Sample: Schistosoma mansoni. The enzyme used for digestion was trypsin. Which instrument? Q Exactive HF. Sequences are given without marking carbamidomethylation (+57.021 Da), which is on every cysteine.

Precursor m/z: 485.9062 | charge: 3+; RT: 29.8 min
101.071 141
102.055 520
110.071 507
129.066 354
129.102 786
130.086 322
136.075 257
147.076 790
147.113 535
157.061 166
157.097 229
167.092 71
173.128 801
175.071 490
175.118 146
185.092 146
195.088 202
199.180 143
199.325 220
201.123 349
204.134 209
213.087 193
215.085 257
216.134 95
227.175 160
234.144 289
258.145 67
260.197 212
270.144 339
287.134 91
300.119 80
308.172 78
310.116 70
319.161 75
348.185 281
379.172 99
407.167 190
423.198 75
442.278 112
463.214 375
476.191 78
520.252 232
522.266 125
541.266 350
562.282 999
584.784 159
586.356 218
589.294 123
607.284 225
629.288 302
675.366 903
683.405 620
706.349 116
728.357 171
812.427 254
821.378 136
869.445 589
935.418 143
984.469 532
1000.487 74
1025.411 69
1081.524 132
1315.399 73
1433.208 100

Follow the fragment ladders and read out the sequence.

With a charge of 3+, the precursor at m/z 485.9062 amounts to 1454.697 Da as a neutral molecule.

y ladder from the C-terminus, baseline water + proton = 19.018:
y1 147.113: +128.095 = K
y2 234.144: +87.031 = S
y3 348.185: +114.041 = N
y4 463.214: +115.029 = D
y5 562.282: +99.068 = V
y6 675.366: +113.084 = L/I
y7 812.427: +137.061 = H
y8 869.445: +57.018 = G
y9 984.469: +115.024 = D
y10 1081.524: +97.055 = P
Last y ion to MH+: 374.18 = a gap, not read here

That gives [374.18]PDGHLVDNSK; these steps do not settle the rest. Mass does not tell L from I, so L stands for either.

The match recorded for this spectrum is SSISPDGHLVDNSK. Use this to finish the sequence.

374.18: SSIS, 374.180 by calculation
Total: 1454.700 Da calculated, 1454.697 Da from the precursor.

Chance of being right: 99%
Peaks accounted for:
m/z 110.071: immonium H
m/z 129.102: y1-18
m/z 130.086: y1-17
m/z 147.076: a2
m/z 147.113: y1
m/z 157.061: b2-18
m/z 157.097: internal SP-28
m/z 167.092: internal GH-28
m/z 173.128: internal SI-28
m/z 175.071: b2
m/z 185.092: internal SP
m/z 195.088: internal GH
m/z 201.123: internal SI
m/z 213.087: internal PD
m/z 216.134: y2-18
m/z 234.144: y2
m/z 270.144: b3-18
m/z 300.119: internal SPD
m/z 308.172: internal GHL
m/z 310.116: internal DGH
m/z 348.185: y3
m/z 407.167: internal PDGH
m/z 423.198: internal DGHL
m/z 463.214: y4
m/z 520.252: internal PDGHL
m/z 541.266: y10^2+
m/z 562.282: y5
m/z 584.784: y11^2+
m/z 675.366: y6
m/z 728.357: parent^2+
m/z 812.427: y7
m/z 869.445: y8
m/z 984.469: y9
m/z 1081.524: y10